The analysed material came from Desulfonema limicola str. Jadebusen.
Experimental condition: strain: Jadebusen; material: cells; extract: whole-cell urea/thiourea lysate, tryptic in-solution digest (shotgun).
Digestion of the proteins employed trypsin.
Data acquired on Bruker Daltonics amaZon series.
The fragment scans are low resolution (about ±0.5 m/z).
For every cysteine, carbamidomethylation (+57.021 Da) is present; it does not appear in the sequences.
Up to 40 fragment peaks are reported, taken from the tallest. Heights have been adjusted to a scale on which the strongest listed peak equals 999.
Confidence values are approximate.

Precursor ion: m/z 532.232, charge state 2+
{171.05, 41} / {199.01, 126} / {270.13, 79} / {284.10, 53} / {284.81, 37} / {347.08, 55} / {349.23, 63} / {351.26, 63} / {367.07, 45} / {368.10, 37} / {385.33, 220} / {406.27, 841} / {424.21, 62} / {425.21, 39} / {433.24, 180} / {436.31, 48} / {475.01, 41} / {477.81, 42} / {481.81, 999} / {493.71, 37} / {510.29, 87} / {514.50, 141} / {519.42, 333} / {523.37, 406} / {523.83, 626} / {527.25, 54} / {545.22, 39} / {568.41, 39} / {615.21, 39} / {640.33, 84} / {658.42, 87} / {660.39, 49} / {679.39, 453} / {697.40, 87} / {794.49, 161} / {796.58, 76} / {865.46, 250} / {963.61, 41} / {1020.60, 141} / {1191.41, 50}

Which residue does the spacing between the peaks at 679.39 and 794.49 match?
The gap equals 115.10 and corresponds to aspartate (D), which has a residue mass of 115.03.

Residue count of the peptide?
10 residues.

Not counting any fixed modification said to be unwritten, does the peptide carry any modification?
No.

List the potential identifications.
TPADCIGSSR (confidence 0.99)

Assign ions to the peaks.
y9 2+ 481.81 | y4 406.27 | y6 679.39 | p-H2O 2+ 523.37 | y5 519.42 | y8 865.46 | b4 385.33 | y8 2+ 433.24 | y7 794.49 | b2 199.01 | b6 658.42 | b7-H2O 697.40 | b6-H2O 640.33 | b3 270.13 | y3 349.23 | y8-H2O 2+ 424.21 | b5-H2O 527.25 | b4-H2O 367.07 | a2 171.05 | b5 545.22